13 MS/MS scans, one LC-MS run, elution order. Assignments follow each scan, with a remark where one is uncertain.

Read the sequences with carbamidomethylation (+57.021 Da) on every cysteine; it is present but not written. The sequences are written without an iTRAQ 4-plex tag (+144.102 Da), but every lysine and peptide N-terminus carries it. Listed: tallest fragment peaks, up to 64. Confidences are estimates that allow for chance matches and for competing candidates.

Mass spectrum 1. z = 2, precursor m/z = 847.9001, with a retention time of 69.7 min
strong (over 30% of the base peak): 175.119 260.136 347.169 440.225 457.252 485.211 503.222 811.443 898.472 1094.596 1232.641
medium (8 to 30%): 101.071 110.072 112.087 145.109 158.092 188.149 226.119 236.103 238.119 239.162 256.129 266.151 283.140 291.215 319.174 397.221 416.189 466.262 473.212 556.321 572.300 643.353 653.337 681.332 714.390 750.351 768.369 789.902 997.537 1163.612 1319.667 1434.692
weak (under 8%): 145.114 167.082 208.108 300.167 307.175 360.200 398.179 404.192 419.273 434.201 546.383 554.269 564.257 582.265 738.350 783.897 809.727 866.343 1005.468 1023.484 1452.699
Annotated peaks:
- 175.12: y1
- 360.20: y3
- 457.25: y4
- 556.32: y5
- 643.35: y6
- 714.39: y7
- 811.44: y8
- 898.47: y9
- 997.54: y10
- 1094.60: y11
- 260.14: b1
- 158.09: y1-NH3
- 440.23: y4-NH3
- 397.22: y8-H2O++
- 1163.61: y12-H2O
- 416.19: b3-H3PO4
- 503.22: b4-H3PO4
- 866.34: b7-H2O
- 238.12: int. SPA-H2O
- 256.13: int. SPA
- 283.14: int. PGQ
- 101.07: Imm-Q
- 112.09: Imm-R-NH3
- 145.11: intact tag
Plausible peptides:
* N[Deamidated]S[Phospho]SSPVSPASVPGQR (90%)
Molecular formula: C64[13C]3H112N20[15N]O28P
Taxon: Mus musculus

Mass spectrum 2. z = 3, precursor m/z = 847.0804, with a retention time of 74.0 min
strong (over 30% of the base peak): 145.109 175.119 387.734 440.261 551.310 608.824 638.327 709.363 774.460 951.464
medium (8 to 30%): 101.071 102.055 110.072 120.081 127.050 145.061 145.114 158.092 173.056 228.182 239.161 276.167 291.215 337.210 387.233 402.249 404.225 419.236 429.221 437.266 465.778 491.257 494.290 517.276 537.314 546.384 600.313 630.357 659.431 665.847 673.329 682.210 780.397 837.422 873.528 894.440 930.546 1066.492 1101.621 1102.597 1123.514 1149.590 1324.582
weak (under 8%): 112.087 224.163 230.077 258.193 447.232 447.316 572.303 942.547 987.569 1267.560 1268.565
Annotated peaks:
- 175.12: y1
- 276.17: y2
- 404.23: y3
- 491.26: y4
- 638.33: y5
- 709.36: y6
- 780.40: y7
- 837.42: y8
- 894.44: y9
- 951.46: y10
- 1066.49: y11
- 1123.51: y12
- 1267.56: y14
- 1324.58: y15
- 258.19: b1
- 387.23: b2
- 659.43: b3
- 774.46: b4
- 387.73: b4++
- 873.53: b5
- 437.27: b5++
- 930.55: b6
- 465.78: b6++
- 987.57: b7
- 494.29: b7++
- 1101.62: b8
- 551.31: b8++
- 158.09: y1-NH3
- 127.05: int. GS-H2O
- 145.06: int. GS
- 173.06: int. GN[Deamidated]
- 230.08: int. GN[Deamidated]G
- 402.25: int. EK
- 517.28: int. EKD
- 101.07: Imm-Q
- 102.06: Imm-E
- 112.09: Imm-R-NH3
- 120.08: Imm-F
- 145.11: intact tag
- 1268.57: y14 13C
Plausible peptides:
* IEKDVGGNNGGSGN[Deamidated]GGGAAFSQTR (99%)
Molecular formula: C98[13C]6H167N33[15N]2O39
Taxon: Mus musculus

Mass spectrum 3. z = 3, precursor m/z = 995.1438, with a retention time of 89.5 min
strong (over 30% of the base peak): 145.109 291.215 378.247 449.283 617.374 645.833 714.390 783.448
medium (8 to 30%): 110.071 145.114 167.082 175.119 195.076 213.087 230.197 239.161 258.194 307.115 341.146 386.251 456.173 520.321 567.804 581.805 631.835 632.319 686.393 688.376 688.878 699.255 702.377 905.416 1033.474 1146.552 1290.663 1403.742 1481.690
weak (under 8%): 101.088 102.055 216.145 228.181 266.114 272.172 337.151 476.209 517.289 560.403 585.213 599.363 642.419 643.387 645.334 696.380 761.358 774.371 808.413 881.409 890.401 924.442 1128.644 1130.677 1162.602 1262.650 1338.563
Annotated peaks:
- 291.22: y1
- 378.25: y2
- 449.28: y3
- 520.32: y4
- 617.37: y5
- 258.19: b1
- 386.25: b2
- 517.29: b3
- 632.32: b4
- 761.36: b5
- 890.40: b6
- 1162.60: b7
- 581.81: b7++
- 1290.66: b8
- 645.83: b8++
- 1403.74: b9
- 702.38: b9++
- 808.41: b11++
- 599.36: y5-H2O
- 686.39: y6-H3PO4
- 783.45: y7-H3PO4
- 1481.69: y13-H3PO4
- 230.20: a1
- 213.09: int. PD
- 341.15: int. PDQ
- 456.17: int. PDQD
- 585.21: int. PDQDE
- 643.39: int. EKQI
- 699.26: int. PDQDEN
- 102.06: Imm-E
- 145.11: intact tag
Plausible peptides:
* IQMDEEKQIPDQDENPS[Phospho]PAASK as its M+1 isotope (98%)
Molecular formula: C114[13C]9H201N31[15N]3O47PS
Taxon: Mus musculus

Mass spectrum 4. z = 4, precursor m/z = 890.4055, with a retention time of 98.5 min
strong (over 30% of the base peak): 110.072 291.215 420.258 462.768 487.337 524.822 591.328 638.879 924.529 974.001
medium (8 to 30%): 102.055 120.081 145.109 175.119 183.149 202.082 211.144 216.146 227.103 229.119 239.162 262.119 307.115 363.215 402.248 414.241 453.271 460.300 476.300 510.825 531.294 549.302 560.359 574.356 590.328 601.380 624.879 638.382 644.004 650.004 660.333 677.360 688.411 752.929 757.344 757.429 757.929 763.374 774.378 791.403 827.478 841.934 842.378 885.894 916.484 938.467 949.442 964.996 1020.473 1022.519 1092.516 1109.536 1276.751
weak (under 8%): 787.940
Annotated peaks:
- 291.22: y1
- 420.26: y2
- 549.30: y3
- 677.36: y4
- 791.40: y5
- 938.47: y6
- 1109.54: y8
- 216.15: b1
- 363.22: b2
- 476.30: b3
- 591.33: b4
- 763.37: b6
- 949.44: b8
- 1020.47: b9
- 757.34: b13++
- 402.25: y2-H2O
- 531.29: y3-H2O
- 660.33: y4-NH3
- 774.38: y5-NH3
- 1092.52: y8-NH3
- 842.38: b15-H2O++
- 885.89: precursor-NH3++++
- 102.06: Imm-E
- 110.07: Imm-H
- 120.08: Imm-F
- 145.11: intact tag
Plausible peptides:
* AFLDGDADAHQNNSTSSNSDSGIGNFNQEEK as its M+1 isotope (85%)
* AFLDGDADAHQNNSTSSN[Deamidated]SDSGIGNFNQEEK (15%)
Molecular formula: C140[13C]6H221N43[15N]2O59
Taxon: Mus musculus

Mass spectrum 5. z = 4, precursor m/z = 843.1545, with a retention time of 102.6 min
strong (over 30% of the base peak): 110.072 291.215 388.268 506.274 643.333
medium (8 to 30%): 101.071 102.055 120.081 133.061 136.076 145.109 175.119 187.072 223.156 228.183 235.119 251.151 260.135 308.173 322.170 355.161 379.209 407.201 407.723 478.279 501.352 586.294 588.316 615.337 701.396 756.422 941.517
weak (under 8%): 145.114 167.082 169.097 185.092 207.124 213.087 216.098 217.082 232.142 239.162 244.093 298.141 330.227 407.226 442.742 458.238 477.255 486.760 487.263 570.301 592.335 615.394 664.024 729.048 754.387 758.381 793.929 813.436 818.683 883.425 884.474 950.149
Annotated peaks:
- 291.22: y1
- 388.27: y2
- 501.35: y3
- 615.39: y4
- 260.14: b1
- 407.20: b2
- 506.27: b3
- 643.33: b4
- 322.17: b4++
- 756.42: b5
- 813.44: b6
- 407.23: b6++
- 884.47: b7
- 442.74: b7++
- 941.52: y7-H3PO4
- 588.32: y9-H3PO4++
- 477.26: b8-H3PO4++
- 232.14: a1
- 379.21: a2
- 478.28: a3
- 615.34: a4
- 185.09: int. PD-CO
- 207.12: int. PH-CO
- 213.09: int. PD
- 216.10: int. TN
- 217.08: int. DT
- 223.16: int. HL-CO
- 235.12: int. PH
- 244.09: int. EN
- 251.15: int. HL
- 308.17: int. HLG
- 330.23: int. GK
- 101.07: Imm-Q
- 102.06: Imm-E
- 110.07: Imm-H
- 120.08: Imm-F
- 145.11: intact tag
- 407.72: b6++ 13C
Plausible peptides:
* DFVHLGAS[Phospho]PDTNGKSSLPHS[Phospho]QENLPK as its M+2 isotope (60%)
* DFVHLGASPDTN[Deamidated]GKS[Phospho]SLPHS[Phospho]QENLPK as its M+1 isotope (25%)
* something else (15%)
Taxon: Mus musculus

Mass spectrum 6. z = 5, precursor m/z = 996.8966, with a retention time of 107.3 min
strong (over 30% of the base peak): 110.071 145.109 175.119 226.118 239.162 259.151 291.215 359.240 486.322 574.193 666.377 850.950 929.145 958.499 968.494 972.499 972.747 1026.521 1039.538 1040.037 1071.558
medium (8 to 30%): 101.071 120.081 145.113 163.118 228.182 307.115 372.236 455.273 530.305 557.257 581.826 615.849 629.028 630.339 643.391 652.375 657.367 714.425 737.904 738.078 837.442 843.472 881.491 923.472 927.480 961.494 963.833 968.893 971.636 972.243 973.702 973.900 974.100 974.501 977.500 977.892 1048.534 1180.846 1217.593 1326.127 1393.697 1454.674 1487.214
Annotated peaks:
- 175.12: y1
- 359.24: y3
- 837.44: y7
- 974.50: y8
- 1071.56: y9
- 737.90: y11++
- 850.95: y13++
- 259.15: b1
- 372.24: b2
- 530.31: b4
- 643.39: b5
- 714.43: b6
- 843.47: b7
- 958.50: b8
- 615.85: b9++
- 666.38: b10++
- 629.03: b14+++
- 738.08: b17+++
- 929.15: b23+++
- 961.49: b24+++
- 1048.53: y17-H3PO4++
- 455.27: b3-H2O
- 657.37: b10-H2O++
- 226.12: int. PQ
- 574.19: int. PGGCSD
- 630.34: int. PEMK
- 101.07: Imm-Q
- 110.07: Imm-H
- 145.11: intact tag
Plausible peptides:
* NLTGLAEDKTPPSKVNNPGGCSDPQTS[Phospho]PEMKPHSYLDAIR as its M+2 isotope (60%)
* NLTGLAEDKT[Phospho]PPSKVNNPGGCSDPQTSPEMKPHSYLDAIR as its M+2 isotope (20%)
* NLTGLAEDKTPPSKVNNPGGCS[Phospho]DPQTSPEMKPHSYLDAIR as its M+2 isotope (5%)
* NLTGLAEDKTPPS[Phospho]KVNNPGGCSDPQTSPEMKPHSYLDAIR as its M+2 isotope (5%)
Taxon: Mus musculus

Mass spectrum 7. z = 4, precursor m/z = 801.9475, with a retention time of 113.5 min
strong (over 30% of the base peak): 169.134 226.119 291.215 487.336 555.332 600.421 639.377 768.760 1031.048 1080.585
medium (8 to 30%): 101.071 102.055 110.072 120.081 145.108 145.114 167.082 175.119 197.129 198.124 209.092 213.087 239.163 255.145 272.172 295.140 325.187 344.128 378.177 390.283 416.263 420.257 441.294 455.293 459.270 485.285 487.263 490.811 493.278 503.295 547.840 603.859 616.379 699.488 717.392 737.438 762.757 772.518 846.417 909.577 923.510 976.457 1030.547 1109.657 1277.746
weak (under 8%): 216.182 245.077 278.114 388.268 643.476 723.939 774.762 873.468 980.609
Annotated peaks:
- 291.22: y1
- 390.28: y2
- 487.34: y3
- 600.42: y4
- 699.49: y5
- 643.48: b3
- 772.52: b4
- 909.58: b5
- 455.29: b5++
- 980.61: b6
- 490.81: b6++
- 1109.66: b7
- 555.33: b7++
- 603.86: b8++
- 1277.75: b9
- 639.38: b9++
- 737.44: b11++
- 547.84: y9-H3PO4++
- 169.13: int. PV-CO
- 197.13: int. PV
- 198.12: int. QP-CO
- 226.12: int. QP
- 325.19: int. PVQ
- 493.28: int. LLEH
- 101.07: Imm-Q
- 102.06: Imm-E
- 110.07: Imm-H
- 145.11: intact tag
Plausible peptides:
* KLLEHAEPAPVQPQPSS[Phospho]PQTVLPVK as its M+2 isotope (70%)
* KLLEHAEPAPVQPQPSSPQT[Phospho]VLPVK as its M+2 isotope (20%)
* KLLEHAEPAPVQPQPS[Phospho]SPQTVLPVK as its M+2 isotope (10%)
Taxon: Mus musculus

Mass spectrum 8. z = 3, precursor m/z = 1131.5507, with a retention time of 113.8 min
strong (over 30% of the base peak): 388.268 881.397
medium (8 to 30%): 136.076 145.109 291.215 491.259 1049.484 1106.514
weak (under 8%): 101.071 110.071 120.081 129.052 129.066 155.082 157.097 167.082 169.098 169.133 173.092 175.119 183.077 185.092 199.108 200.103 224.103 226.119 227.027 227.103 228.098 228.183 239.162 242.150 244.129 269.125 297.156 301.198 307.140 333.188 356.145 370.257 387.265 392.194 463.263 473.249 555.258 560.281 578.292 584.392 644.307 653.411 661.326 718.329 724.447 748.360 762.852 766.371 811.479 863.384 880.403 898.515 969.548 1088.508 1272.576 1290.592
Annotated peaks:
- 291.22: y1
- 388.27: y2
- 584.39: y4
- 333.19: b2
- 491.26: b4
- 578.29: b5
- 766.37: b7
- 881.40: b8
- 1049.48: b10
- 1106.51: b11
- 1290.59: b13
- 370.26: y2-H2O
- 653.41: y5-H3PO4
- 724.45: y6-H3PO4
- 811.48: y7-H3PO4
- 898.52: y8-H3PO4
- 969.55: y9-H3PO4
- 473.25: b4-H2O
- 560.28: b5-H2O
- 661.33: b6-H2O
- 748.36: b7-H2O
- 863.38: b8-H2O
- 1088.51: b11-H2O
- 1272.58: b13-H2O
- 463.26: a4
- 129.07: int. AG
- 155.08: int. GP
- 157.10: int. PS-CO
- 167.08: int. PS-H2O
- 169.10: int. PA
- 173.09: int. AT
- 185.09: int. PS
- 200.10: int. QA
- 226.12: int. PAG
- 242.15: int. LQ
- 244.13: int. AAT
- 101.07: Imm-Q
- 136.08: Imm-Y
- 145.11: intact tag
Plausible peptides:
* TSSASTSDPAGPSYAAATLQASSAASSAS[Phospho]PVPK as its M+1 isotope (95%)
Molecular formula: C134[13C]6H228N37[15N]2O56P
Taxon: Mus musculus

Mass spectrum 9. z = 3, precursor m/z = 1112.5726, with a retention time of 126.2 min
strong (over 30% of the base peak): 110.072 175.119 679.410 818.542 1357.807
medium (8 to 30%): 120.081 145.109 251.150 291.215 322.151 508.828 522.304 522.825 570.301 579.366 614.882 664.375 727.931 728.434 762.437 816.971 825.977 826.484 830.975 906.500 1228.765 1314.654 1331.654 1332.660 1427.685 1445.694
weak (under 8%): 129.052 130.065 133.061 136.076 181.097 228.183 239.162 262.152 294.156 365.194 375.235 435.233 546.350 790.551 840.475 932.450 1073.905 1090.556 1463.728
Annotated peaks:
- 175.12: y1
- 262.15: y2
- 375.24: y3
- 522.30: y4
- 664.38: y6
- 906.50: y8
- 546.35: b2
- 818.54: b3
- 522.83: b5++
- 579.37: b6++
- 1228.77: b7
- 614.88: b7++
- 1357.81: b8
- 679.41: b8++
- 727.93: b9++
- 1090.56: y10-H3PO4
- 1331.65: y13-H3PO4
- 1445.69: y14-H3PO4
- 762.44: b10-H2O++
- 830.98: b11-H2O++
- 790.55: a3
- 251.15: int. HL
- 322.15: int. PSH
- 365.19: int. HLN
- 435.23: int. PSHL
- 110.07: Imm-H
- 120.08: Imm-F
- 145.11: intact tag
- 728.43: b9++ 13C
- 1332.66: y13-H3PO4 13C
Plausible peptides:
* KEKPELAEPSHLNGPSS[Phospho]DLEAAFLSR as its M+1 isotope (60%)
* KEKPELAEPS[Phospho]HLNGPSSDLEAAFLSR as its M+1 isotope (25%)
* KEKPELAEPSHLNGPS[Phospho]SDLEAAFLSR as its M+1 isotope (10%)
Taxon: Mus musculus

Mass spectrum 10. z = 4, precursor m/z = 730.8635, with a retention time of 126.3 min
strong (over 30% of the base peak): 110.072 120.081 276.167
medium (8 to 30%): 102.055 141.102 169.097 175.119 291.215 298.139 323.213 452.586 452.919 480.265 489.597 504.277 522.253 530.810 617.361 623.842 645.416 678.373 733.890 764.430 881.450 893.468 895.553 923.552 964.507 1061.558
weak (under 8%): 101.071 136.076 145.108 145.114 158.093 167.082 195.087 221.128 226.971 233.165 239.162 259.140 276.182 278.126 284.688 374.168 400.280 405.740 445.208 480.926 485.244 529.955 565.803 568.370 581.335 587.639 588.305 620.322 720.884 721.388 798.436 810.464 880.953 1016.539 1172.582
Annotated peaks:
- 175.12: y1
- 276.17: y2
- 504.28: y4
- 617.36: y5
- 764.43: y6
- 893.47: y7
- 964.51: y8
- 1061.56: y9
- 400.28: b2
- 158.09: y1-NH3
- 259.14: y2-NH3
- 374.17: y3-NH3
- 568.37: b4-H3PO4
- 284.69: b4-H3PO4++
- 810.46: b7-H3PO4
- 405.74: b7-H3PO4++
- 923.55: b8-H3PO4
- 530.81: b9-H3PO4++
- 623.84: b11-H3PO4++
- 880.95: b15-H3PO4++
- 141.10: int. PA-CO
- 169.10: int. PA
- 195.09: int. GH
- 298.14: int. EPA
- 445.21: int. FEPA
- 101.07: Imm-Q
- 102.06: Imm-E
- 110.07: Imm-H
- 120.08: Imm-F
- 145.11: intact tag
- 881.45: b15-H3PO4++ 13C
Plausible peptides:
* VRVS[Phospho]GQGLHEGHTFEPAEFIIDTR as its M+1 isotope (99%)
Molecular formula: C123[13C]3H196N36[15N]O41P
Taxon: Mus musculus

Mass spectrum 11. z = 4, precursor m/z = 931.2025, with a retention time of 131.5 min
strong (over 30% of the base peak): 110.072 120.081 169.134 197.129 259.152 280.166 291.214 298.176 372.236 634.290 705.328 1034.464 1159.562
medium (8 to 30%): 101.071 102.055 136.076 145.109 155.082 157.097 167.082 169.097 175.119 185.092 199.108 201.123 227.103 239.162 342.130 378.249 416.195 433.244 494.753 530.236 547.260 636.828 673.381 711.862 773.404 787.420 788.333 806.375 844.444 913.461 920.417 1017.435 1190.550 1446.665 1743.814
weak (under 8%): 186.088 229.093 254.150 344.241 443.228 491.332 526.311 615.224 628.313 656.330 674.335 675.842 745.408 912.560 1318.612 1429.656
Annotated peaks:
- 175.12: y1
- 547.26: y5
- 634.29: y6
- 705.33: y7
- 806.38: y8
- 920.42: y9
- 1034.46: y10
- 1190.55: y12
- 1318.61: y13
- 1446.67: y15
- 259.15: b1
- 372.24: b2
- 526.31: b4
- 673.38: b5
- 787.42: b6
- 1159.56: b10
- 530.24: y5-NH3
- 1017.44: y10-NH3
- 344.24: a2
- 155.08: int. PG
- 157.10: int. GV
- 167.08: int. PS-H2O
- 169.10: int. AP
- 169.13: int. PV-CO
- 185.09: int. PS
- 186.09: int. QG
- 197.13: int. PV
- 201.12: int. IS
- 229.09: int. NN
- 280.17: int. PVT-H2O
- 298.18: int. PVT
- 416.20: int. PGFN
- 101.07: Imm-Q
- 120.08: Imm-F
- 136.08: Imm-Y
- 145.11: intact tag
Plausible peptides:
* NIPGFNNSGNISSAPVTYPSIGAQGVNNTASGNNSR as its M+1 isotope (90%)
Molecular formula: C153[13C]3H246N49[15N]O56
Taxon: Mus musculus

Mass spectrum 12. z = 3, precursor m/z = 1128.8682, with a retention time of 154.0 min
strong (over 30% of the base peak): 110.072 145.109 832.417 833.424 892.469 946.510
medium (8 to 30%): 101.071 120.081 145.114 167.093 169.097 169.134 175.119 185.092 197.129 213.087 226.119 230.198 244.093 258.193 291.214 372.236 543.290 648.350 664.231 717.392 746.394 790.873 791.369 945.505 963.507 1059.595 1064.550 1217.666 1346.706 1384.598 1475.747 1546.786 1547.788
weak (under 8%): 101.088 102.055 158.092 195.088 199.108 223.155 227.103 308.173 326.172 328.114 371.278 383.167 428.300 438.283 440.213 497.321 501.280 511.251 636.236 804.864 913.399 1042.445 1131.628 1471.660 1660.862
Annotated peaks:
- 175.12: y1
- 746.39: y6
- 833.42: y7
- 946.51: y8
- 1059.60: y9
- 1217.67: y11
- 1346.71: y12
- 1475.75: y13
- 1546.79: y14
- 258.19: b1
- 371.28: b2
- 428.30: b3
- 717.39: b6
- 832.42: b7
- 945.51: b8
- 158.09: y1-NH3
- 497.32: b4-H2O
- 230.20: a1
- 167.09: int. GH-CO
- 185.09: int. SP
- 195.09: int. GH
- 226.12: int. PQ
- 308.17: int. GHI
- 101.07: Imm-Q
- 102.06: Imm-E
- 110.07: Imm-H
- 120.08: Imm-F
- 145.11: intact tag
- 1547.79: y14 13C
Plausible peptides:
* LLGSSDDLSS[Phospho]DSEGHIAEESALLSPQQAFR as its M+1 isotope (40%)
* LLGSSDDLS[Phospho]SDSEGHIAEESALLSPQQAFR as its M+1 isotope (35%)
* LLGSSDDLSSDS[Phospho]EGHIAEESALLSPQQAFR as its M+1 isotope (25%)
Taxon: Mus musculus

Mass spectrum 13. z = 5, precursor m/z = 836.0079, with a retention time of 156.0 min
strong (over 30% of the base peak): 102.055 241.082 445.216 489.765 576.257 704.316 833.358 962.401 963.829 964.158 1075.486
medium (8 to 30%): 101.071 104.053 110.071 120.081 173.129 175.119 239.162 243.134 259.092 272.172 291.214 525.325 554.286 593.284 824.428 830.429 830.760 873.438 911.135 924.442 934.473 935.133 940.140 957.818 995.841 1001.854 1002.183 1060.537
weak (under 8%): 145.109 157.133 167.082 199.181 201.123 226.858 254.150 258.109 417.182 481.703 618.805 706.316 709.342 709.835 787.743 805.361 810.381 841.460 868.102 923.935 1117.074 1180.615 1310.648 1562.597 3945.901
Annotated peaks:
- 175.12: y1
- 272.17: y2
- 525.33: y4
- 841.46: y8
- 489.77: y9++
- 554.29: y10++
- 618.81: y11++
- 445.22: b3
- 576.26: b4
- 704.32: b5
- 833.36: b6
- 962.40: b7
- 1075.49: b8
- 810.38: y15-H3PO4++
- 1180.62: y20-H3PO4++
- 805.36: a6
- 173.13: int. SL-CO
- 201.12: int. SL
- 241.08: int. EE-H2O
- 243.13: int. EL
- 258.11: int. QE
- 259.09: int. EE
- 101.07: Imm-Q
- 102.06: Imm-E
- 104.05: Imm-M
- 110.07: Imm-H
- 145.11: intact tag
Plausible peptides:
* NADMQEELIASLEEQLKLNGEQS[Phospho]EEHSASAPRPR as its M+1 isotope (90%)
Molecular formula: C165[13C]6H281N50[15N]2O65PS
Taxon: Mus musculus

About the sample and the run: This sample is of Mus musculus origin. Recorded for this sample: material: primary astrocytes; extract: singly phosphorylated peptides; fraction: 2. The proteins underwent trypsin digestion. Acquisition instrument: Q Exactive.